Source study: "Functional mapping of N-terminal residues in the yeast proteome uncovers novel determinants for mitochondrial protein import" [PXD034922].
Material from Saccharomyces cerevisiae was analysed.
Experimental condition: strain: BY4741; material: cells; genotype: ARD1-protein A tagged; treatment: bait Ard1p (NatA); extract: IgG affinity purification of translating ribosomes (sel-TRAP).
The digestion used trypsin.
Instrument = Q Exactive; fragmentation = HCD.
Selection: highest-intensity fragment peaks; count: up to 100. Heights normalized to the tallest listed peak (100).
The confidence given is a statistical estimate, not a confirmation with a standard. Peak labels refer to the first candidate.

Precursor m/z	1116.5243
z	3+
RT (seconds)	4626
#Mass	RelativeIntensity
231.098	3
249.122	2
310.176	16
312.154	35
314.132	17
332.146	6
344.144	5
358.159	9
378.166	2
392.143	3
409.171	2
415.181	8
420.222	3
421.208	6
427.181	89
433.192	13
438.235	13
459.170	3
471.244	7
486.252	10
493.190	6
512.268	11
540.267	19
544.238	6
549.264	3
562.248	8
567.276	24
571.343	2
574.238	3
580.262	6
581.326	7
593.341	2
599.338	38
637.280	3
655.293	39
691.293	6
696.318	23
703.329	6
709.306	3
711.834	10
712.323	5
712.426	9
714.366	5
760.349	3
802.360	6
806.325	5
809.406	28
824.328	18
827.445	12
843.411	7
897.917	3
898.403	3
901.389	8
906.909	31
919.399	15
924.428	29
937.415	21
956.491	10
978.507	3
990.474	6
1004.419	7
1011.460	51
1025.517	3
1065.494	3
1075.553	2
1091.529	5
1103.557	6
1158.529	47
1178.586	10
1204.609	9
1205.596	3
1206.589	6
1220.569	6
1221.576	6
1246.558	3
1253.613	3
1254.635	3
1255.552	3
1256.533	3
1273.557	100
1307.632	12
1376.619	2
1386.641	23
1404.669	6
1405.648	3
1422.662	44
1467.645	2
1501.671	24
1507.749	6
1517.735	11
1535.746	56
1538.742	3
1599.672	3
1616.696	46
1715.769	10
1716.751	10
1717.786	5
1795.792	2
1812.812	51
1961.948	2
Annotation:
| m/z | ion |
|---|---|
| 231.098 | internal-TE |
| 249.122 | internal-TF |
| 310.176 | y2 |
| 312.154 | internal-PVD |
| 314.132 | b3-H2O |
| 332.146 | b3 |
| 344.144 | internal-DDI |
| 358.159 | internal-EDI |
| 378.166 | internal-ETF |
| 392.143 | internal-FED |
| 415.181 | b4-H2O |
| 420.222 | y3-H2O |
| 421.208 | y3-NH3 |
| 427.181 | internal-PVDD |
| 433.192 | b4 |
| 438.235 | y3 |
| 459.170 | internal-DDID |
| 471.244 | internal-LEDI |
| 486.252 | internal-EDIK |
| 493.190 | internal-TFED |
| 540.267 | internal-PVDDI |
| 549.264 | y4-H2O |
| 562.248 | b5-H2O |
| 567.276 | y4 |
| 580.262 | b5 |
| 637.280 | y10^2 |
| 655.293 | internal-PVDDID |
| 691.293 | b6-H2O |
| 696.318 | y5 |
| 703.329 | b12-NH3^2 |
| 709.306 | b6 |
| 711.834 | b12^2 |
| 806.325 | b7-H2O |
| 809.406 | y6 |
| 824.328 | b7 |
| 897.917 | y15-H2O^2 |
| 898.403 | y15-NH3^2 |
| 906.909 | y15^2 |
| 919.399 | b8-H2O |
| 924.428 | y7 |
| 937.415 | b8 |
| 1011.460 | y8 |
| 1158.529 | y9 |
| 1178.586 | b10 |
| 1253.613 | y21-H2O^2 |
| 1255.552 | y10-H2O |
| 1256.533 | y10-NH3 |
| 1273.557 | y10 |
| 1307.632 | b11 |
| 1386.641 | y11 |
| 1405.648 | b12-NH3 |
| 1422.662 | b12 |
| 1501.671 | y12 |
| 1507.749 | a13 |
| 1517.735 | b13-H2O |
| 1535.746 | b13 |
| 1599.672 | y13-NH3 |
| 1616.696 | y13 |
| 1715.769 | y14 |
| 1795.792 | y15-NH3 |
| 1812.812 | y15 |
Best hit: TTETFEDIKLEDIPVDDIDFSDLEEQYK
Match confidence: 0.99
Could also be: n/a
Chemical formula: C148H223N31O57
Calculated monoisotopic mass: 3346.5504 Da
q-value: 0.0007
Protein: Eukaryotic translation initiation factor 3 subunit B (PRT1, P06103)
Organism: Saccharomyces cerevisiae
Neutral mass: 3346.551 Da
Specificity: one end was not made by the enzyme